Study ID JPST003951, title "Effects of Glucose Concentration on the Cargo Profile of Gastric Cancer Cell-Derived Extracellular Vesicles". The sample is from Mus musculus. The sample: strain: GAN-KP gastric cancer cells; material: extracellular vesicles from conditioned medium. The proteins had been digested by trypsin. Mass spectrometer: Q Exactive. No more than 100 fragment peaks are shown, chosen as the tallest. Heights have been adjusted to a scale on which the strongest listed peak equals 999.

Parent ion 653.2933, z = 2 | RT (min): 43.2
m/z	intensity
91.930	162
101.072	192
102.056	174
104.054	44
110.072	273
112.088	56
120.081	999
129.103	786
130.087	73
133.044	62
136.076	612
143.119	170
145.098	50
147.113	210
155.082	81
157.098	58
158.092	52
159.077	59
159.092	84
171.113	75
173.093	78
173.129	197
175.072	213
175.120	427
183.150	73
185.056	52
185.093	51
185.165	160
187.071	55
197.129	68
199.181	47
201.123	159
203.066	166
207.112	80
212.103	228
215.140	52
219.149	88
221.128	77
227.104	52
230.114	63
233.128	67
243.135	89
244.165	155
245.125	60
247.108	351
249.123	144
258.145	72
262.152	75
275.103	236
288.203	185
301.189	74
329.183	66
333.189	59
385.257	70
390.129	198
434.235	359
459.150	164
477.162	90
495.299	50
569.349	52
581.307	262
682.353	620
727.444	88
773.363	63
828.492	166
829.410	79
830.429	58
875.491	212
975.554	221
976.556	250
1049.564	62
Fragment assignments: 175.120 y1 +R, 262.152 y2 +S, 333.189 y3 +A, 434.235 y4 +T, 581.307 y5 +F, 682.353 y6 +T, 829.410 y7 +F, 275.103 b2 +(-17.03)-QY, 390.129 b3 +D, 477.162 b4 +S, 158.092 y1-NH3, 245.125 y2-NH3, 459.150 b4-H2O, 247.108 a2, 145.098 int. TA-CO, 155.082 int. TA-H2O, 159.077 int. AS, 173.093 int. TA, 175.072 int. DS-CO, 185.056 int. DS-H2O, 203.066 int. DS, 221.128 int. FT-CO, 249.123 int. FT, 101.072 imm Q, 112.088 imm R-NH3, 120.081 imm F, 136.076 imm Y
Rank 1: (-17.03)-QYDSFTFTASR, probability 99%
Modifications: cyclisation to pyroglutamate on the N-terminus | Monoisotopic mass: 1304.5673 Da | Matched intensity: 51% | Organism: Mus musculus | Order not fixed by the main ion series: Q1-Y2